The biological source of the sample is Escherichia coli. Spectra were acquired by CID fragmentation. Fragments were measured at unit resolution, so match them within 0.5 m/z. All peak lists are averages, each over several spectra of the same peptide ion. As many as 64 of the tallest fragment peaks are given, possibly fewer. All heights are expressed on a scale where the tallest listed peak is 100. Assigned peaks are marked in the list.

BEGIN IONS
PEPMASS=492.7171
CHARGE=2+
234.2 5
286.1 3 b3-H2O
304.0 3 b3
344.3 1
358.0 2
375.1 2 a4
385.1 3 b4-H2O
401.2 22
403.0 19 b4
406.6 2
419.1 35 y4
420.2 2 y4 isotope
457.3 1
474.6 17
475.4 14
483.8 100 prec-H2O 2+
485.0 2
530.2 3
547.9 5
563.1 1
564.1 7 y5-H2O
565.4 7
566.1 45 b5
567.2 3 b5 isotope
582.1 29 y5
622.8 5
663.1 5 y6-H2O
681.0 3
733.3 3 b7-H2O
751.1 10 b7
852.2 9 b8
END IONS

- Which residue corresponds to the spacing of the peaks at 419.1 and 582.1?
  Spacing 163.0 -> tyrosine (Y), residue mass 163.1.

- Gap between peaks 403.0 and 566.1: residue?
  The interval measures 163.1 and matches tyrosine (Y), residue mass 163.1.

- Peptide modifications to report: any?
  None to report.

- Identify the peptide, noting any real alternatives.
  SSEVYGQTN (confidence 0.99)

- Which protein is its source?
  Glycerol kinase (glpK, P0A6F3), residues 221 to 229.

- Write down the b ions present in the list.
  b3, b4, b5, b7 and b8.

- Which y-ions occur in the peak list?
  y4 and y5.

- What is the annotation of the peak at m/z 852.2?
  m/z 852.2 corresponds to b8, i.e. the first 8 residues (SSEVYGQT), charge 1+.